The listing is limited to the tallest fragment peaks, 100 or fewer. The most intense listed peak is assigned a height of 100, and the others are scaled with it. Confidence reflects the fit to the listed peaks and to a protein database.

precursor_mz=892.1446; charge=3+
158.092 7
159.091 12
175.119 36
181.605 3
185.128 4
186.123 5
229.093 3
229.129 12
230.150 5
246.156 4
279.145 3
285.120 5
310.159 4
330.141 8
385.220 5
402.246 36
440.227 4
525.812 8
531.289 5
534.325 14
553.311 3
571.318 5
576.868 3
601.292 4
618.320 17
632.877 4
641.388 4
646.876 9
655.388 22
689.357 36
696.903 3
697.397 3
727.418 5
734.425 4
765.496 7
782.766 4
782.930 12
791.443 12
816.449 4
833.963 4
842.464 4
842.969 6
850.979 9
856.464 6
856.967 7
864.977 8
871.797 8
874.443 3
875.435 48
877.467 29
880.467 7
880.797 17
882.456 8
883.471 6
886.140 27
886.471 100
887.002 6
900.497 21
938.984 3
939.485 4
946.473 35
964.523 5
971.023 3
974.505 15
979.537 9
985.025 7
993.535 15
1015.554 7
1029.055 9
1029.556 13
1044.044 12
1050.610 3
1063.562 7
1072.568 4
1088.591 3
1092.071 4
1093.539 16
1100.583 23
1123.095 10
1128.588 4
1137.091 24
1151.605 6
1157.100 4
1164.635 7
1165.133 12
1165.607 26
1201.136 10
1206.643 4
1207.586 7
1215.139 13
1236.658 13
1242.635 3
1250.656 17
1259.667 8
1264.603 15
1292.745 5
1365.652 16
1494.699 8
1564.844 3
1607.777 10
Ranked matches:
* GGNTKLRALRLETGNFAWASEGVAR	99%
Elemental formula: C116H188N38O35; Calculated monoisotopic mass: 2673.4099 Da; Share of listed intensity explained: 78%; From protein: Small ribosomal subunit protein eS8 (RpS8, Q8MLY8); Residues: 50-74; Species: Drosophila melanogaster
Fragment matches: y1-17 158.092 | immonium W 159.091 | y1 175.119 | int(AL) 185.128 | b3 229.093 | y2-17 229.129 | int(TK) 230.150 | y2 246.156 | b4 330.141 | y4-17 385.220 | y4 402.246 | b5-18 440.227 | b10-17^2 525.812 | y5 531.289 | b10^2 534.325 | b6-18 553.311 | b6 571.318 | y6-17 601.292 | y6 618.320 | b12-17^2 646.876 | b12^2 655.388 | y7 689.357 | b13-18^2 696.903 | b13-17^2 697.397 | b7 727.418 | b14^2 734.425 | b15-17^2 782.930 | b15^2 791.443 | b16-17^2 856.464 | b16-17^2 M+1 856.967 | b16^2 864.977 | y8 875.435 | precursor-18^3 886.140 | precursor-17^3 886.471 | b17^2 900.497 | y17^2 938.984 | y17^2 M+1 939.485 | y9 946.473 | y18^2 974.505 | b18-17^2 985.025 | b18^2 993.535 | b19^2 1029.055 | b19^2 M+1 1029.556 | y19-17^2 1044.044 | b10-17 1050.610 | b20-18^2 1063.562 | b20^2 1072.568 | y10 1093.539 | y20-17^2 1100.583 | b21-17^2 1128.588 | b21^2 1137.091 | b22-17^2 1157.100 | y21-17^2 1164.635 | y21-17^2 M+1 1165.133 | b22^2 1165.607 | y11 1207.586 | b23^2 1215.139 | b24^2 1250.656 | y12 1264.603 | b12-17 1292.745 | y13 1365.652 | y14 1494.699 | b15-17 1564.844 | y15 1607.777

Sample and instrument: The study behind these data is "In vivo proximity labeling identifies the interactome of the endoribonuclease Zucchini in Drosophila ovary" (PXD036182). The specimen is from Drosophila melanogaster. The sample: material: ovary; genotype: transgenic Zucchini-TurboID; treatment: bait: Zucchini-TurboID; extract: streptavidin-enriched biotinylated peptides. Protease for the digest: trypsin. Measured on Orbitrap Eclipse (HCD).